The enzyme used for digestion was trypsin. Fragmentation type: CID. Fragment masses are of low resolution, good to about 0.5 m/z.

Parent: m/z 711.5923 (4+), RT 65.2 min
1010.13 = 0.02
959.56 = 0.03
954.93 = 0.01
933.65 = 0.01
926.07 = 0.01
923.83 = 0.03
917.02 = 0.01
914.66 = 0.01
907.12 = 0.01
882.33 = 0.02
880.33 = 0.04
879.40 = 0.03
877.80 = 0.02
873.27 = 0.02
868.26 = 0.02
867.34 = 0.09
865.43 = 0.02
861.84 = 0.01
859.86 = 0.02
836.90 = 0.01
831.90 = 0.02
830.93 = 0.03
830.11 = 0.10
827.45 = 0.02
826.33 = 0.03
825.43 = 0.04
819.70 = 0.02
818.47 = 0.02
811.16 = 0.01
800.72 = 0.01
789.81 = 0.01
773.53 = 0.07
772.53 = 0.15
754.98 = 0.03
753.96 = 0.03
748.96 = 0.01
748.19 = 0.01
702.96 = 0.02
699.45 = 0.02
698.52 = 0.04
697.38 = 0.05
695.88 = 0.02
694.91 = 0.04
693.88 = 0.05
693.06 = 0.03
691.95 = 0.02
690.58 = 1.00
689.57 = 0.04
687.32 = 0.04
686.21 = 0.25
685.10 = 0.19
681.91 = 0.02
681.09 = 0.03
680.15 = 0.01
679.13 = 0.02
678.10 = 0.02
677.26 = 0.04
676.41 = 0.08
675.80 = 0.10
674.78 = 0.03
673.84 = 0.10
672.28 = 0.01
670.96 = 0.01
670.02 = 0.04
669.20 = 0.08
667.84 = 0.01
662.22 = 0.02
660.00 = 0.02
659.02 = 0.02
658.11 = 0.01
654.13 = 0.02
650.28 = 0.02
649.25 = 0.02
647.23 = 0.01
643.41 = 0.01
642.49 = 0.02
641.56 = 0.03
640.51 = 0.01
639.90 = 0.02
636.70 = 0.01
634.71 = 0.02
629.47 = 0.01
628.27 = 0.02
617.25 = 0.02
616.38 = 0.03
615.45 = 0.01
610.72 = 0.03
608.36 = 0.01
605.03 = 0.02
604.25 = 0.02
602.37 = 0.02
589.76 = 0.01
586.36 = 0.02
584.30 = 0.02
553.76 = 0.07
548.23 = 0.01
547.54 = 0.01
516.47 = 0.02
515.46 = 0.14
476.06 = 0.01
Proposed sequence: ILDELLQTC[+57.0215]VDPQDC[+57.0215]PVC[+57.0215]EVAGRR, probability 90%
Modified residues: carbamidomethylation on C9, carbamidomethylation on C15 and carbamidomethylation on C18
Monoisotopic mass: 2842.3412 Da
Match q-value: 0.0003
Order taken from the database: I1-L5, T8-V10, P12-R24
Marked peaks:
690.58 → b12-H2O²⁺
772.53 → y13²⁺
515.46 → y13³⁺
830.11 → y14²⁺
673.84 → y17³⁺
697.38 → b6
825.43 → b7
584.30 → b5